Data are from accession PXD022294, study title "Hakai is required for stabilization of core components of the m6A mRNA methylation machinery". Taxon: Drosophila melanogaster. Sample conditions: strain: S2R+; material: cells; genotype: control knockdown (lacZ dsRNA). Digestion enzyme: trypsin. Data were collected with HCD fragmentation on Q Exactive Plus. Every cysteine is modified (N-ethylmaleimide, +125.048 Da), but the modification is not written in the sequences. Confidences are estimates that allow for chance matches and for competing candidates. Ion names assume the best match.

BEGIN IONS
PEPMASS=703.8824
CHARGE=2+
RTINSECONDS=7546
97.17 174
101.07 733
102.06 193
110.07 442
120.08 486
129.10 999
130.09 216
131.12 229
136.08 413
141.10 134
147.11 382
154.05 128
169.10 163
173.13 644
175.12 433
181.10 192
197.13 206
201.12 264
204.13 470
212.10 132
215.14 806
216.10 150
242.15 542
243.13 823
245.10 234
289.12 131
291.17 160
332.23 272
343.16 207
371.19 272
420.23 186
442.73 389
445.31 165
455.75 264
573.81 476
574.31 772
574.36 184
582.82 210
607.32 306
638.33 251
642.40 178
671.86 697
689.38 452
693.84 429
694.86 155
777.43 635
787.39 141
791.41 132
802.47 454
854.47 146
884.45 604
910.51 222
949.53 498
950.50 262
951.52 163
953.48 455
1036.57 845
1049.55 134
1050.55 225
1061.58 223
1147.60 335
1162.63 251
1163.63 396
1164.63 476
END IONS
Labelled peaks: 101.07 Q immonium, 102.06 E immonium, 120.08 F immonium, 129.10 y1-H2O, 130.09 y1-NH3, 147.11 y1, 204.13 y2, 215.14 a2, 243.13 b2, 332.23 y3, 371.19 b3, 445.31 y4, 573.81 y10-H2O++, 574.31 y10-NH3++, 574.36 y5, 582.82 y10++, 638.33 y11-H2O++, 689.38 y6, 802.47 y7, 949.53 y8, 1036.57 y9, 1147.60 y10-NH3, 1164.63 y10
Best match: LEQSFIDELKGK, 0.99
PTMs: none
Chemical formula: C63H103N15O21
Monoisotopic mass: 1405.7453 Da
Mass error: +3.5 ppm
Explained intensity: 48%
Bond coverage: 10 of 11
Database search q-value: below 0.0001
Source protein: Methionine--tRNA ligase, cytoplasmic (MetRS, A1ZBE9)
Residues: 797-808
Precursor neutral mass: 1405.750 Da
Residues the ladder does not order: L1-E2